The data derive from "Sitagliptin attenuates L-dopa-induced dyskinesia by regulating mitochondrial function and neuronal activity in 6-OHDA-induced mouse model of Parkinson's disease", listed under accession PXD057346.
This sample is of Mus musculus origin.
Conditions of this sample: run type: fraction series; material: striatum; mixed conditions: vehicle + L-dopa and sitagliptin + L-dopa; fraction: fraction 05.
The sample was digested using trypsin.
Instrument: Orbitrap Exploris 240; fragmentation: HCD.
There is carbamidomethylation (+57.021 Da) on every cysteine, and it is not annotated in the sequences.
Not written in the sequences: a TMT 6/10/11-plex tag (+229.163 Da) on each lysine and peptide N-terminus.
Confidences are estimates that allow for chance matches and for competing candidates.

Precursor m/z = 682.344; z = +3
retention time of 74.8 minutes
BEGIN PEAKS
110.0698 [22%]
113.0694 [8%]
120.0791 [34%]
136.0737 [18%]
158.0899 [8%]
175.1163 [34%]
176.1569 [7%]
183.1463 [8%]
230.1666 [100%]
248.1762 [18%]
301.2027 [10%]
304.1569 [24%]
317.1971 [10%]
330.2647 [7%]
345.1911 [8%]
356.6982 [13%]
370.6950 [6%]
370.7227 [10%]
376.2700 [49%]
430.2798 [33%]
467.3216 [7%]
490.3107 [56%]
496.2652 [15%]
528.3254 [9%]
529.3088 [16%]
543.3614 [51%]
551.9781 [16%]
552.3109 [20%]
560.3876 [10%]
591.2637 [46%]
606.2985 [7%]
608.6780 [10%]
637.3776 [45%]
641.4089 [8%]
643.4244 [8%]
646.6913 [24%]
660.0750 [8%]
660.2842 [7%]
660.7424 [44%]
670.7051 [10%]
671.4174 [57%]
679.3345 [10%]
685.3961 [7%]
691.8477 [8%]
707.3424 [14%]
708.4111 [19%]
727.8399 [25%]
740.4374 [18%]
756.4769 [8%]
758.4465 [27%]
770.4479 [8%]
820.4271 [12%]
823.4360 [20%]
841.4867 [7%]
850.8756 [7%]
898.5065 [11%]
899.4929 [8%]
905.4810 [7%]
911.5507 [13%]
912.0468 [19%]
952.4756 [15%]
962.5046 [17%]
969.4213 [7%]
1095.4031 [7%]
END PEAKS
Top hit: SILQSM[Oxidation]GMEDAFNK (confidence 99%)
Formula: C82[13C]8H147N19[15N]2O28S2
Backbone bonds with an ion: 13 of 13
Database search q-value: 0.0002
From protein: Plasminogen activator inhibitor 2, macrophage (Serpinb2, P12388)
Location: 322-335
Species: Mus musculus
Precursor neutral mass: 2044.010 Da
Order not fixed by the main ion series: none
Fragment assignments: 376.2700 is y1, 490.3107 is y2, 637.3776 is y3, 708.4111 is y4, 823.4360 is y5, 952.4756 is y6, 317.1971 is b1, 430.2798 is b2, 543.3614 is b3, 671.4174 is b4, 758.4465 is b5, 905.4810 is b6, 962.5046 is b7, 740.4374 is b5-H2O, 841.4867 is b6-CH4SO, 898.5065 is b7-CH4SO, 643.4244 is a4, 120.0791 is imm. F, 230.1666 is cleaved tag